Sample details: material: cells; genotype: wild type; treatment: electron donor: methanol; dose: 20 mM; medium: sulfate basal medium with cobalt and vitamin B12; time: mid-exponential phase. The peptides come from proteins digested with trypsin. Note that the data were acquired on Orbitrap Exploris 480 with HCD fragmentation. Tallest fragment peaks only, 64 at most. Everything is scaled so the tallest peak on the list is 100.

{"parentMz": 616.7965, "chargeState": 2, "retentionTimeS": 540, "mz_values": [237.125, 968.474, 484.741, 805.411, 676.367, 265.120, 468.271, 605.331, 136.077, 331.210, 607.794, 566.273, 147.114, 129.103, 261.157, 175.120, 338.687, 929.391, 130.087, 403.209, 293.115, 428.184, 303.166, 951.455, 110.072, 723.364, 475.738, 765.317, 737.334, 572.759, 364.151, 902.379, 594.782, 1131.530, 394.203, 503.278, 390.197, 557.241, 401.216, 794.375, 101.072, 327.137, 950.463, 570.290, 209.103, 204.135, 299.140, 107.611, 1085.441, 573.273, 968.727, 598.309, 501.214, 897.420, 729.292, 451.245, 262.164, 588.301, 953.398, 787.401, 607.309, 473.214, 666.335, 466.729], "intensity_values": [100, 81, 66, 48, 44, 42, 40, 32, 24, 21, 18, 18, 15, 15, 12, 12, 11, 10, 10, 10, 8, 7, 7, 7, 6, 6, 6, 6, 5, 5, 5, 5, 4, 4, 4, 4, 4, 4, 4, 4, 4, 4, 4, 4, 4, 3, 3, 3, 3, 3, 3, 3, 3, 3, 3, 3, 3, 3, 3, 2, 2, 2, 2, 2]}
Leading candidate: TYYEAHHGVR (secure, 99%)
Modifications: none; Theoretical neutral mass: 1231.5734 Da; Mass error: +4.1 ppm; Intensity explained: 82%; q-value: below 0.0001; Source protein: ATP-dependent Clp protease ATP-binding subunit ClpA (clpA, A0A4P6HKV8); Position in protein: 359-368; Precursor neutral mass: 1231.578 Da; Order not shown by the fragments: G8-V9
Peak assignments: y1 (175.120) | y3 (331.210) | y4 (468.271) | y5 (605.331) | y5^2 (303.166) | y6 (676.367) | y6^2 (338.687) | y7 (805.411) | y7^2 (403.209) | y8 (968.474) | y8^2 (484.741) | y9 (1131.530) | y9^2 (566.273) | b2 (265.120) | b3 (428.184) | b6 (765.317) | b7 (902.379) | y4-17 (451.245) | y5-17 (588.301) | y7-18 (787.401) | y7-18^2 (394.203) | y8-18 (950.463) | y8-17 (951.455) | y8-18^2 (475.738) | a2 (237.125) | a6 (737.334) | precursor-18^2 (607.794) | internal-AH (209.103) | internal-YE (293.115) | internal-YY-28 (299.140) | internal-YY (327.137) | internal-YEA (364.151) | internal-YEAH (501.214) | immonium H (110.072) | immonium Y (136.077)